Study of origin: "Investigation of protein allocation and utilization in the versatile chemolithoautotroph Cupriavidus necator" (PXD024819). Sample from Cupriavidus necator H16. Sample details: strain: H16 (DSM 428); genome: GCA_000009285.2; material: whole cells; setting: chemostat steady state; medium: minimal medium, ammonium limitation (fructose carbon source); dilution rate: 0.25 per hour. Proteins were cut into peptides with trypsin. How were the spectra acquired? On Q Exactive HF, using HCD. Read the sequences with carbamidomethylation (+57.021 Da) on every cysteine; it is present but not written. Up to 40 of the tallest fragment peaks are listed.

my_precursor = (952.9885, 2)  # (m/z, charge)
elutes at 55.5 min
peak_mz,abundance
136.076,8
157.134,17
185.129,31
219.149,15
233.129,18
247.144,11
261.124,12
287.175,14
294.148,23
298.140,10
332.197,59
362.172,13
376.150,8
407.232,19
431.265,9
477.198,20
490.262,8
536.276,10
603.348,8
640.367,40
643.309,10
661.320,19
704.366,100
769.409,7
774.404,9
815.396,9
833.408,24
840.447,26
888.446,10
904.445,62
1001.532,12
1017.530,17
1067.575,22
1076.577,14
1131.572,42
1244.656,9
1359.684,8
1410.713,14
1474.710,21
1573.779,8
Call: ALFVDDINIAEPAEIM(+15.99)K (confidence 99%)
Modified residues: oxidation on M16; Formula: C85H137N19O28S; Precursor error: +1.2 ppm; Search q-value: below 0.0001; Taxon: Cupriavidus necator
Fragment matches: 294.148 = y2; 407.232 = y3; 536.276 = y4; 704.366 = y6; 833.408 = y7; 904.445 = y8; 1017.530 = y9; 1131.572 = y10; 1244.656 = y11; 1359.684 = y12; 1474.710 = y13; 1573.779 = y14; 185.129 = b2; 332.197 = b3; 431.265 = b4; 661.320 = b6; 774.404 = b7; 888.446 = b8; 1001.532 = b9; 640.367 = y6-CH4SO; 769.409 = y7-CH4SO; 815.396 = y7-H2O; 840.447 = y8-CH4SO; 1067.575 = y10-CH4SO; 1410.713 = y13-CH4SO; 643.309 = b6-H2O; 157.134 = a2; 219.149 = internal-FV-CO; 247.144 = internal-FV; 298.140 = internal-AEP; 362.172 = internal-FVD; 477.198 = internal-FVDD